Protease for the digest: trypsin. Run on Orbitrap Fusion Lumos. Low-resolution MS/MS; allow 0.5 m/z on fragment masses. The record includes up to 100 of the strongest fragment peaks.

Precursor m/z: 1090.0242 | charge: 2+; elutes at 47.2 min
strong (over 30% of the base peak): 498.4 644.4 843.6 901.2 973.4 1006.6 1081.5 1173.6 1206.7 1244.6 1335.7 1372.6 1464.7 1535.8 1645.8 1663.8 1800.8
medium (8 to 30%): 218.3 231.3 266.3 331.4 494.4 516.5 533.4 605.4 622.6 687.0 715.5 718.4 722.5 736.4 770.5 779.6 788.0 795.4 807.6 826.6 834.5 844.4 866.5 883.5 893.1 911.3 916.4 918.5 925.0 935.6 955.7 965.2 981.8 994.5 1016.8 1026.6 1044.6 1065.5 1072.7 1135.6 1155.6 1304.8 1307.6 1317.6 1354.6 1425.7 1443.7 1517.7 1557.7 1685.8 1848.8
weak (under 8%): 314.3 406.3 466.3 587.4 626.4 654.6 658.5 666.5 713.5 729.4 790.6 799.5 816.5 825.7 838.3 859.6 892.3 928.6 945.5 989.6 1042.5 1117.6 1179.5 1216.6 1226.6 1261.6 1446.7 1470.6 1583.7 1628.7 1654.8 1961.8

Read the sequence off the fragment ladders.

Precursor m/z = 1090.0242, charge = 2+, neutral mass = 2178.034 Da.

The y series goes from the C-terminus, and its starting value is water plus a proton (19.018):
y2 218.3: +199.3 = a gap that fits A + K/Q (order open)
y3 331.4: +113.1 = L/I
y4 494.4: +163.0 = Y
y6 736.4: +242.0 = a gap that fits E + L/I, or K/Q + N (order open)
y7 807.6: +71.2 = A
y8 935.6: +128.0 = K/Q
y9 1006.6: +71.0 = A
y10 1135.6: +129.0 = E
y11 1206.7: +71.1 = A
y12 1335.7: +129.0 = E
y13 1464.7: +129.0 = E
y14 1535.8: +71.1 = A
y15 1663.8: +128.0 = K/Q
y16 1800.8: +137.0 = H
Step from the last y ion to MH+: 378.2 = unidentified residues

b fragments, read from the N-terminus, starting with one proton (1.007):
b ion 516.5: +515.5 = unidentified residues
b ion 644.4: +127.9 = K/Q
b ion 715.5: +71.1 = A
b ion 973.4: +257.9 = a mass that would fit E + E
b ion 1044.6: +71.2 = A
b ion 1173.6: +129.0 = E
b ion 1244.6: +71.0 = A
b ion 1372.6: +128.0 = K/Q
b ion 1443.7: +71.1 = A
b ion 1557.7: +114.0 = N
b ion 1685.8: +128.1 = K/Q
b ion 1848.8: +163.0 = Y
b ion 1961.8: +113.0 = L/I
Delta (MH+ - H2O - last b): 199.2 = a gap that fits A + K/Q (order open)

That gives [gap 378.2]H(K/Q)AEEAEA(K/Q)AN(K/Q)YL[gap 199.3]; these steps do not settle the rest. L = Leu or Ile.

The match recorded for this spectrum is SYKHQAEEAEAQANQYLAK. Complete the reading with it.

- SYK: calculated 378.190, observed 378.2
- AK: calculated 199.132, observed 199.3
The whole peptide comes to 2178.034 Da, against 2178.034 measured.

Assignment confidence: 99%
Fragment ions:
mz,ion
218.3,y2
314.3,y3-NH3
331.4,y3
494.4,y4
498.4,b4-H2O
516.5,b4
587.4,b10++
605.4,y5-NH3
626.4,b5-H2O
644.4,b5
687.0,b12++
715.5,b6
718.4,y6-H2O
722.5,b13++
736.4,y6
779.6,b14++
790.6,y7-NH3
807.6,y7
816.5,a7
843.6,b15++
901.2,y16++
918.5,y8-NH3
925.0,b16++
935.6,y8
945.5,a8
965.2,y17++
973.4,b8
989.6,y9-NH3
1006.6,y9
1026.6,b9-H2O
1044.6,b9
1081.5,precursor-H2O++
1117.6,y10-H2O
1135.6,y10
1155.6,b10-H2O
1173.6,b10
1206.7,y11
1216.6,a11
1226.6,b11-H2O
1244.6,b11
1317.6,y12-H2O
1335.7,y12
1354.6,b12-H2O
1372.6,b12
1425.7,b13-H2O
1443.7,b13
1446.7,y13-H2O
1464.7,y13
1517.7,y14-H2O
1535.8,y14
1557.7,b14
1663.8,y15
1685.8,b15
1800.8,y16
1848.8,b16
1961.8,b17